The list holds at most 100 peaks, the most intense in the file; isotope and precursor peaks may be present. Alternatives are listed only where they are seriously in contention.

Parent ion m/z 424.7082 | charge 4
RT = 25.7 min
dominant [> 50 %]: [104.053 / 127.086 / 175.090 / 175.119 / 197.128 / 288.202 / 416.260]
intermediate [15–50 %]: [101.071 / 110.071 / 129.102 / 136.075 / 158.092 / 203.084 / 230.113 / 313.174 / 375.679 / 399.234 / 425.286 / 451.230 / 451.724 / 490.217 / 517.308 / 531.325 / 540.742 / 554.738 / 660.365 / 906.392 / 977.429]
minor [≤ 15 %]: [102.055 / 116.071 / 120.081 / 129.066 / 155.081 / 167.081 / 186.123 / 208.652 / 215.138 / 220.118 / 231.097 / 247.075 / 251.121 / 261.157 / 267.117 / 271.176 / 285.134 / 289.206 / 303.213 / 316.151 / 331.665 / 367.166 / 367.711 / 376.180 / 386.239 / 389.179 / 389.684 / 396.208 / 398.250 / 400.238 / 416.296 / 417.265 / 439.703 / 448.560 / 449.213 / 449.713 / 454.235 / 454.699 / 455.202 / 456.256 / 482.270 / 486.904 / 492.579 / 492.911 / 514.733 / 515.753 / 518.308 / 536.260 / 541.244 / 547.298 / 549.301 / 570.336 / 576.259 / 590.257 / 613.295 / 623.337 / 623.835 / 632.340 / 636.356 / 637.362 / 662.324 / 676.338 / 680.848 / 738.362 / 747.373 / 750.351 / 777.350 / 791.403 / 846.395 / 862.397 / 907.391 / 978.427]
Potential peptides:
1. AMDDKRFDEATQLR: secure
Intensity explained: 40%
From protein: ATP-dependent 6-phosphofructokinase, liver type (PFKL, P17858)
Position in protein: 361-374
Residues the ladder does not order: A1-M2, K5-D8
Assignments: 175.12: y1, 288.20: y2, 416.26: y3, 517.31: y4, 632.34: y10(2+), 747.37: y12(2+), 203.08: b2, 490.22: b8(2+), 554.74: b9(2+), 590.26: b10(2+), 158.09: y1-17, 271.18: y2-17, 398.25: y3-18, 399.23: y3-17, 570.34: y5-18, 623.34: y10-18(2+), 680.85: y11-18(2+), 738.36: y12-18(2+), 846.40: b7-18, 175.09: a2, 547.30: int(DKRF), 101.07: imm Q, 102.06: imm E, 104.05: imm M, 120.08: imm F, 289.21: y2 iso1, 400.24: y3-17 iso1, 417.27: y3 iso1, 518.31: y4 iso1, 623.84: y10-18(2+) iso1
Likely interfering peptide: GKLSYTQQMEDLKR (4+, m/z 424.97): 186.12: b2, 303.21: y2, 386.24: b4, 416.30: y3, 531.33: y4, 549.30: b5, 660.37: y5, 791.40: y6

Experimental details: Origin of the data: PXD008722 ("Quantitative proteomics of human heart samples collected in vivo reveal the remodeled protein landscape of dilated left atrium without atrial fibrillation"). Biological source: Homo sapiens. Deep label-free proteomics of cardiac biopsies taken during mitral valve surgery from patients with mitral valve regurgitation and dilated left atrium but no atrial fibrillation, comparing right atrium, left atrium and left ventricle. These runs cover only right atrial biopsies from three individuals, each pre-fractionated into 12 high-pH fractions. Experimental condition: material: right atrium biopsy; clinical group: mitral valve regurgitation; fraction: 11. Protein digestion was performed with trypsin. Instrument and fragmentation method: Q Exactive, HCD.